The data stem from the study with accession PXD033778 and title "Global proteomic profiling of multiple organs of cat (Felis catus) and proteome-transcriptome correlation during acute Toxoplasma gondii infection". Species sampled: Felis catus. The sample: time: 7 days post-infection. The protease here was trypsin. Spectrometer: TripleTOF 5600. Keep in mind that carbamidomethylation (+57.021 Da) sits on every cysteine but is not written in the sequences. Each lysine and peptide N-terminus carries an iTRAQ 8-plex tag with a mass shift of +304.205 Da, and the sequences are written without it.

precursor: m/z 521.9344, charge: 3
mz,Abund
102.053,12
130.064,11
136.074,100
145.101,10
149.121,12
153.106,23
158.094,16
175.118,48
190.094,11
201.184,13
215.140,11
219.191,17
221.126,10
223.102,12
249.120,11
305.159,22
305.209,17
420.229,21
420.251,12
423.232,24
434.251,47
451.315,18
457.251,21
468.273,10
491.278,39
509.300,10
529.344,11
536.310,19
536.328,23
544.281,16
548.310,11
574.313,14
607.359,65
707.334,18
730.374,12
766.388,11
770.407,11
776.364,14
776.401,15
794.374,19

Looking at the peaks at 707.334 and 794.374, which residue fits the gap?
Here the gap is 87.040, a match for serine (S) with its residue mass of 87.032.

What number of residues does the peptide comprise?
Residue count: 11.

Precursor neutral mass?
1562.781 Da = 3 × (m/z − 1.00728).

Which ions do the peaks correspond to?
102.053: E immonium
136.074: Y immonium
158.094: y1-NH3
175.118: y1
221.126: internal TF-CO
249.120: internal TF
305.159: y2-NH3
305.209: intact tag
420.229: y7-H2O²⁺
423.232: y3
434.251: b1
491.278: b2
536.328: y4
574.313: b3-H2O
607.359: y5
707.334: b4
766.388: a5
770.407: y6
776.364: b5-H2O
794.374: b5

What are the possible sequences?
EGTDSYAITFR
Confidence: almost certain, 99%

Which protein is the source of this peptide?
Phosphoinositide phospholipase C (PLCG2, A0ABI7WHM1), residues 752 to 762.

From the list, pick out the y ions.
y1, y3, y4, y5 and y6.

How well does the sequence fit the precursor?
The error is -4.5 ppm relative to the theoretical m/z of 521.9367.

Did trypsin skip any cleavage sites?
No missed sites.